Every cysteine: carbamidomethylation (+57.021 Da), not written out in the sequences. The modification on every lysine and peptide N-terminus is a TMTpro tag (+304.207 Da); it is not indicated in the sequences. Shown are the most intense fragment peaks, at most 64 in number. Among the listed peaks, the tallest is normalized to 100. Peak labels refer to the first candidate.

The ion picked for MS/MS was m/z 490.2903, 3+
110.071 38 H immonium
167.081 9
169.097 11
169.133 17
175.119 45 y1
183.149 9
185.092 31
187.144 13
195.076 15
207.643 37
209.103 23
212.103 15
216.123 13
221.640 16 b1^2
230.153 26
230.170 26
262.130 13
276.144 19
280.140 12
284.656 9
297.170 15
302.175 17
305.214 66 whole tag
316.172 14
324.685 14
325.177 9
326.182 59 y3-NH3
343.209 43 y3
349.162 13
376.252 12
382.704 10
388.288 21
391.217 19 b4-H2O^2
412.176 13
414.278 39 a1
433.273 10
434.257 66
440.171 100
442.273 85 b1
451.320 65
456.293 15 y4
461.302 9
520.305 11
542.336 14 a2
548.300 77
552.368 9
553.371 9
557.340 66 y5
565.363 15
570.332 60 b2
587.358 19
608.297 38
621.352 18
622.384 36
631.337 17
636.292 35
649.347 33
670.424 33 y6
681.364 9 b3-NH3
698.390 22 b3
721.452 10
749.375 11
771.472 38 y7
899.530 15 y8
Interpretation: HQQTITIPAR
Estimated confidence: 99%
Formula: C58[13C]7H110N18[15N]2O18
Calculated monoisotopic mass: 1467.8483 Da
Precursor error: +0.6 ppm
Explained intensity: 40%
Protein: Complement C3 (C3, Q2UVX4)
Residues: 881-890
Species: Bos taurus
Measured neutral mass: 1467.849 Da

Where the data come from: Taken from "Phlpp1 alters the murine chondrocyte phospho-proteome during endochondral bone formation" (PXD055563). The sample was obtained from Mus musculus. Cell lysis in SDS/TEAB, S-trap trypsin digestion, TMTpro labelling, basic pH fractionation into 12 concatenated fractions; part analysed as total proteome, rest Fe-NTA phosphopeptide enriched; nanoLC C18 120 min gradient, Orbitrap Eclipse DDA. Recorded for this sample: material: chondrocytes; extract: total protein (unenriched); fraction: 01. Proteolysis: trypsin.